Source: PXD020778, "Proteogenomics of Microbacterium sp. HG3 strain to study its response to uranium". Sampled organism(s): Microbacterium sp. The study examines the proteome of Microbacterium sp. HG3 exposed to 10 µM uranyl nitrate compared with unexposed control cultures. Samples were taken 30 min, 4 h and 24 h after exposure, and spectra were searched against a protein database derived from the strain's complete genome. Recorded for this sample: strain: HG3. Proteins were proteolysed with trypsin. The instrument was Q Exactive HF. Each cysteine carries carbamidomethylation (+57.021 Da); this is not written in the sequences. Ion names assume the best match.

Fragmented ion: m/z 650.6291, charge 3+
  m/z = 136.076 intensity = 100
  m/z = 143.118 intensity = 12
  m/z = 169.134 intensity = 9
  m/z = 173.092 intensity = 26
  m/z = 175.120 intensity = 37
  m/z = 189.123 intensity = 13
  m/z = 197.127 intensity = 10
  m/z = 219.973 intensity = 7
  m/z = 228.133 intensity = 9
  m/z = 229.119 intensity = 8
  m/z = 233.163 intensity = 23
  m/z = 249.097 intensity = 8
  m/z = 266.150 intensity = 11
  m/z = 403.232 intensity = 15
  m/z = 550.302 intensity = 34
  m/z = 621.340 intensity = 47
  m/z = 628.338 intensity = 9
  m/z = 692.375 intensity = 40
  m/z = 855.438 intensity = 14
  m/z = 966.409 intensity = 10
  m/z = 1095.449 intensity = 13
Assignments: Imm-Y = 136.076 | y5 = 621.340 | y6 = 692.375 | y1 = 175.120 | y4 = 550.302 | a2 = 233.163 | y3 = 403.232 | y7 = 855.438 | b8 = 1095.449 | b7 = 966.409 | int VE = 229.119
Candidate peptides:
1. FLEHYM[Oxidation]EEYAAFVER	99%
Modified residues: oxidation on M6
Monoisotopic mass: 1948.8666 Da
Mass error: -0.6 ppm
Bond coverage: 7 of 14
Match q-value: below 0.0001
Precursor neutral mass: 1948.865 Da
Stretches of unproven order: F1-E7, V13-E14